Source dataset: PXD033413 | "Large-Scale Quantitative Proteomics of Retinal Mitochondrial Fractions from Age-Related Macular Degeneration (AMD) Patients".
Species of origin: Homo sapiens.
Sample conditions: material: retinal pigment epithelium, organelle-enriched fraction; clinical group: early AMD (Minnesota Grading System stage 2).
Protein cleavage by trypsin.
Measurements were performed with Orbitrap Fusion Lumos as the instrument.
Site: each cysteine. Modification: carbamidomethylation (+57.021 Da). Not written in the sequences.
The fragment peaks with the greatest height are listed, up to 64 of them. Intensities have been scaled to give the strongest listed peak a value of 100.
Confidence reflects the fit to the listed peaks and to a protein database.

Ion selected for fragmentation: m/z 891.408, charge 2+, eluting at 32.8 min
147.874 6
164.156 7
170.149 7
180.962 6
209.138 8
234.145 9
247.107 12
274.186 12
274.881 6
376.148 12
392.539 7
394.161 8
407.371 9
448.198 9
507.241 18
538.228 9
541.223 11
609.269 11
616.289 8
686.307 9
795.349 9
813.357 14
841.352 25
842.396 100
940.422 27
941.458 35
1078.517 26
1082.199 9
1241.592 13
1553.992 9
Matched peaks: y(2) (234.15), y(5) (507.24), y(8) (842.40), y(9) (941.46), y(10) (1078.52), y(11) (1241.59), b(3) (394.16), b(4) (541.22), b(6) (841.35), b(7) (940.42), b(2)-18 (247.11), b(3)-18 (376.15), a(6) (813.36), internal FYH (448.20), internal PTHSD (538.23)
Leading candidate: YTEFYHVPTHSDASK (0.99)
Chemical formula: C81H112N20O26; Theoretical neutral mass: 1780.8057 Da; Share of listed intensity explained: 73%; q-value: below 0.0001; Species: Homo sapiens; Order not fixed by the main ion series: Y1-E3, P8-H10, S11-A13, S14-K15